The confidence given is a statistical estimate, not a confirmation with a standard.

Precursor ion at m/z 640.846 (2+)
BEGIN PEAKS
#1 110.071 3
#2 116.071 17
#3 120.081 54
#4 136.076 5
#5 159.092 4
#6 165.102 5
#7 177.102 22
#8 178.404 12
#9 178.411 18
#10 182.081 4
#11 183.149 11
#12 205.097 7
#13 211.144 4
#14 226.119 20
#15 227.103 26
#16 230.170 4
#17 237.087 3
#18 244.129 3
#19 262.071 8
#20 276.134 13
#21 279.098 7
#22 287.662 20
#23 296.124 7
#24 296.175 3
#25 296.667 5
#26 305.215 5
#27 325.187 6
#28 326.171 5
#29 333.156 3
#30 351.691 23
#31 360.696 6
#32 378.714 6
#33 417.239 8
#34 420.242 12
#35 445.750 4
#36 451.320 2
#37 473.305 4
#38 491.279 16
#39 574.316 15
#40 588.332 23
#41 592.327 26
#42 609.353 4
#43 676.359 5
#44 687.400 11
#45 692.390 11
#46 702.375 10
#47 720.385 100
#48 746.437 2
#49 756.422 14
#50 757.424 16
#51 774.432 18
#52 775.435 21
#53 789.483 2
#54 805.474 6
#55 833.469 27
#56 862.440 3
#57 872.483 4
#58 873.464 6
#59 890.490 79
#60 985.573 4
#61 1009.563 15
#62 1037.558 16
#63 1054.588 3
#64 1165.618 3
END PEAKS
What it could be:
1. [TMTpro]-DATQLGFQP - 99%
Explained intensity: 62%; Bond coverage: 8 of 8; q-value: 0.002; Taxon: Homo sapiens; Neutral mass: 1279.677 Da; Residues whose order the peaks leave open: none
Marked peaks:
  116.071 y1
  120.081 imm. F
  177.102 internal GF-28
  205.097 internal GF
  226.119 y2-18
  227.103 y2-17
  244.129 y2
  276.134 internal FQ
  305.215 tag ion
  333.156 internal GFQ
  420.242 b1
  491.279 b2
  574.316 b3-18
  592.327 b3
  692.390 a4
  702.375 b4-18
  720.385 b4
  805.474 a5
  833.469 b5
  872.483 b6-18
  873.464 b6-17
  890.490 b6
  1009.563 a7
  1037.558 b7
  1165.618 b8

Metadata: Organism of origin: Homo sapiens. The sample: strain: HCT116; material: cell lysate; extract: soluble fraction after 48-58 °C heat gradient; multiplexed treatments: water control, O-acetyl-ADP-ribose, ADP-ribose, nicotinamide, NAD, AMP (1 mM each). Enzyme used for proteolysis: trypsin. Instrument: Orbitrap Fusion Lumos, HCD.